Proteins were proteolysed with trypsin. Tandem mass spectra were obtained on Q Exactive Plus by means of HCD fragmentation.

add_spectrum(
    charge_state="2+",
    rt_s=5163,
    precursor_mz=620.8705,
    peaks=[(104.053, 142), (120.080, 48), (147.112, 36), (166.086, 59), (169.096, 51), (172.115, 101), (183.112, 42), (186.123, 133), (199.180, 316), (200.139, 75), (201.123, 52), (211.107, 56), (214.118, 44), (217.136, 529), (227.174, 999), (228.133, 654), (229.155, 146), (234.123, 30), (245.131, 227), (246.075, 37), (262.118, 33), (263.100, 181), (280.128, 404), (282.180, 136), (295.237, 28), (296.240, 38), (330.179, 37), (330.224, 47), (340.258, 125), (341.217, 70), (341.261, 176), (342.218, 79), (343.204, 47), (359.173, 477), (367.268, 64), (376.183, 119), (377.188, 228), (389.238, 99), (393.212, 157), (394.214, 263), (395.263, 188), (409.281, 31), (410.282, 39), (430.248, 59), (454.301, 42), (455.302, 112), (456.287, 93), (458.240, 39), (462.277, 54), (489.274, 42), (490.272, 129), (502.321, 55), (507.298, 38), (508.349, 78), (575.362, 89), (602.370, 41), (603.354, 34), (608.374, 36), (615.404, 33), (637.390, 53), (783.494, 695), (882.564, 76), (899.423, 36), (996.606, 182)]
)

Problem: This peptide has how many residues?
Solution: 11 amino acid residues.

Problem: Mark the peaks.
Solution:
783.494: y7
217.136: a2
359.173: b3
245.131: b2
395.263: internal PALI
996.606: y9
104.053: imm. M
282.180: internal PAL
340.258: internal LII
389.238: y3
508.349: internal PALII
882.564: y8
430.248: a4
502.321: y4
637.390: internal PALIIE
458.240: b4
147.112: y1
615.404: y5

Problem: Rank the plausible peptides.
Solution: MLNVPALIIEK
ID confidence: 99%

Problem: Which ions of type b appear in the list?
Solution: b2, b3 and b4.

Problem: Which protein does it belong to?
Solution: indole-3-pyruvate monooxygenase (Mp_6g01420, A0AAF6BME2), residues 193 to 203.

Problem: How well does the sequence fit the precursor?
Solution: The expected m/z is 620.8703, making the error +0.3 ppm.

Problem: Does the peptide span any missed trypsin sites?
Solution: The peptide contains none.